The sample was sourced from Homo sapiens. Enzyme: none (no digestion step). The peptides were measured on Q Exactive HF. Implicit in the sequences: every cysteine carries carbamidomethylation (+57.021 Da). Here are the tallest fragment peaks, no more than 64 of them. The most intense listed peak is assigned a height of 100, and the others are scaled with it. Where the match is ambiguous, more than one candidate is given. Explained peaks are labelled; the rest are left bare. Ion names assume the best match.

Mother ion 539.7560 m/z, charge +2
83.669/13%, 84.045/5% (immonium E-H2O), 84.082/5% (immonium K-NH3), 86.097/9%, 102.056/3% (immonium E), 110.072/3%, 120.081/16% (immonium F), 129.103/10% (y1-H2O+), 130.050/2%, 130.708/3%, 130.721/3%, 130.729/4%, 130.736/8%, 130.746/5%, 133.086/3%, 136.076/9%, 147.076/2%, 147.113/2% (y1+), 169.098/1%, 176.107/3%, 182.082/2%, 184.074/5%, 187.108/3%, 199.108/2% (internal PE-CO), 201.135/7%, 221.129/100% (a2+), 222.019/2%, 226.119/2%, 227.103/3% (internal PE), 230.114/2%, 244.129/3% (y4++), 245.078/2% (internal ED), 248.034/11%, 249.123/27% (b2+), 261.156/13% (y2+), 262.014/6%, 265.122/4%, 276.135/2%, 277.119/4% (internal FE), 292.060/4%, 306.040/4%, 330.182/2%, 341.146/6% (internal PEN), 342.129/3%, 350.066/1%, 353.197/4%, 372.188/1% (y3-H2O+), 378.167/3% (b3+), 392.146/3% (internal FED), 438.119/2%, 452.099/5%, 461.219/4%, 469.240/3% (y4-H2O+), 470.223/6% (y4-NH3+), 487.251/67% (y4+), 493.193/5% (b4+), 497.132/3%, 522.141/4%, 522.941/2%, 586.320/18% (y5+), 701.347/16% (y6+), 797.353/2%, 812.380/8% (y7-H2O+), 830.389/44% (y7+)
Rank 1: TFEDVPENK
Conf.: very strong, 99%
PTMs: none
Formula: C47H71N11O18
Calculated mass: 1077.4979 Da
Precursor error: -0.4 ppm
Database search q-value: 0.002
Protein's organism: Homo sapiens
Observed mass: 1077.497 Da